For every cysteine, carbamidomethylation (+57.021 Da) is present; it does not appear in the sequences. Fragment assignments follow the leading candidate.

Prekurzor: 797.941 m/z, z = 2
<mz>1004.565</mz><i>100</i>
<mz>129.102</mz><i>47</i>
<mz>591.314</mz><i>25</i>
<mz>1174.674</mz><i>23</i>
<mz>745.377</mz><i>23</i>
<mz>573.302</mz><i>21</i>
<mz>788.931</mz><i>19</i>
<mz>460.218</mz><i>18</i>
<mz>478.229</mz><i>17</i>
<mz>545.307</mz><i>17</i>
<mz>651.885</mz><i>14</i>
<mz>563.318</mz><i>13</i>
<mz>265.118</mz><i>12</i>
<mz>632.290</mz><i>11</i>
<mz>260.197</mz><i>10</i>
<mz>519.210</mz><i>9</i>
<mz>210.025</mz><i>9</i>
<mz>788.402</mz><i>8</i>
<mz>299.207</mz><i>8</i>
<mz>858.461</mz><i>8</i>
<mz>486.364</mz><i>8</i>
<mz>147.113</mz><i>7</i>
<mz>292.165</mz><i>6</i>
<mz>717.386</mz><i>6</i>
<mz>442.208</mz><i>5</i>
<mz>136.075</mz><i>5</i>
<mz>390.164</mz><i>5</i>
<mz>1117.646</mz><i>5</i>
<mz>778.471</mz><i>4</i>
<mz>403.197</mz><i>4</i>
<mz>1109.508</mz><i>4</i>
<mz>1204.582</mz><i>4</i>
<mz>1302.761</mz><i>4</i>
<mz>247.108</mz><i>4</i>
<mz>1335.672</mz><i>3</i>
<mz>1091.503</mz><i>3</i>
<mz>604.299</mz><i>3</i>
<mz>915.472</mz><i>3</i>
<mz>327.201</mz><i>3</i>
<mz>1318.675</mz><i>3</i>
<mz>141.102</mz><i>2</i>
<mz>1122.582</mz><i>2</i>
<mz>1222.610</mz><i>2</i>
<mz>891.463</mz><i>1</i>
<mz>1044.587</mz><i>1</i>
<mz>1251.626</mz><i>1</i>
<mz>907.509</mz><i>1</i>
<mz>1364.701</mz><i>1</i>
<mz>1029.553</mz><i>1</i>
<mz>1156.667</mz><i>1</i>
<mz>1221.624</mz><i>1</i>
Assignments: y1 +K at 147.113; y2 +I at 260.197; y4 +LL at 486.364; y6 +YE at 778.471; y7 +E at 907.509; y8 +P at 1004.565; y9 +I at 1117.646; y10 +G at 1174.674; y11 +K at 1302.761; y11^2 at 651.885; b4 at 478.229; b5 +I at 591.314; b9 at 1109.508; b10 +L at 1222.610; b11 +L at 1335.672; y1-18 at 129.102; y10-18 at 1156.667; b3-18 at 403.197; b4-18 at 460.218; b5-18 at 573.302; b9-18 at 1091.503; b10-18 at 1204.582; a2 at 265.118; a5 at 563.318; parent-18^2 at 788.931; YK internal at 292.165; KGI internal at 299.207; PEY internal at 390.164; PEYE internal at 519.210; PEYEL internal at 632.290; PEYELL internal at 745.377; imm(Y) at 136.075
Best candidate: EYKGIPEYELLIK
Probability: 0.99
Modifications: none
Molecular formula: C76H119N15O22
Calculated monoisotopic mass: 1593.8654 Da
Cleavages seen: 10 of 12
Neutral mass: 1593.867 Da
Order not shown by the fragments: E1-Y2, Y8-E9

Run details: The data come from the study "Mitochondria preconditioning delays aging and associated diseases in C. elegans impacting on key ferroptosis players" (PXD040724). Sample organism: Caenorhabditis elegans. The study asks whether mild iron depletion, through frataxin silencing or the iron chelator bipyridine, protects C. elegans against hypoxia-, age- and proteotoxicity-induced neuromuscular decline, possibly by counteracting ferroptosis. Proteomics of worm lysates was used to examine the mechanism. Recorded for this sample: material: whole worms; extract: tryptic digest of worm lysate. The peptides come from proteins digested with trypsin. Instrument: Q Exactive.